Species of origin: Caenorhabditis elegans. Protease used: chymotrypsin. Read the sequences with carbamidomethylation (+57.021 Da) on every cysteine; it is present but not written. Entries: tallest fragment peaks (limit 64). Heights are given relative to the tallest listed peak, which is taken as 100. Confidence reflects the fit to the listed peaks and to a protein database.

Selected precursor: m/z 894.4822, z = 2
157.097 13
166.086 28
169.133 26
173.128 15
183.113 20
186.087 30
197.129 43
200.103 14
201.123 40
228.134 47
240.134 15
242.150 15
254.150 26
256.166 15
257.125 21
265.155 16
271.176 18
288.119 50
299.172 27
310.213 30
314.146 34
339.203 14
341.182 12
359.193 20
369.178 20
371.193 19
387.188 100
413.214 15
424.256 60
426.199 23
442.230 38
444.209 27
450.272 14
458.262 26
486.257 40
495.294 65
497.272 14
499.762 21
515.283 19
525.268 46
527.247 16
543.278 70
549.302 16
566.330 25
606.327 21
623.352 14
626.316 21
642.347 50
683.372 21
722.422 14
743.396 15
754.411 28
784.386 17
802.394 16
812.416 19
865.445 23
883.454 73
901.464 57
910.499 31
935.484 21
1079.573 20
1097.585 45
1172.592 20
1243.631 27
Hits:
1. VTADVGVTSAPVINAAGVF | 0.99
Modifications: none
Formula: C80H130N20O26
Intensity explained: 65%
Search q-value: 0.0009
Precursor neutral mass: 1786.950 Da
Termini: one end was not made by the enzyme
Fragment matches: 166.086: y1, 173.128: a2, 183.113: b2-18, 200.103: AAG internal, 201.123: b2, 228.134: AGV internal, 254.150: b3-18, 256.166: VGV internal, 257.125: NAA internal, 265.155: y2, 288.119: TAD internal, 299.172: INA internal, 310.213: PVI internal, 314.146: NAAG internal, 359.193: a4, 369.178: b4-18, 371.193: DVGV internal, 387.188: b4, 424.256: PVIN internal, 458.262: a5, 486.257: b5, 495.294: PVINA internal, 515.283: a6, 525.268: b6-18, 543.278: b6, 566.330: PVINAA internal, 642.347: b7, 743.396: b8, 812.416: b9-18, 883.454: b10-18, 901.464: b10, 1079.573: b12-18, 1097.585: b12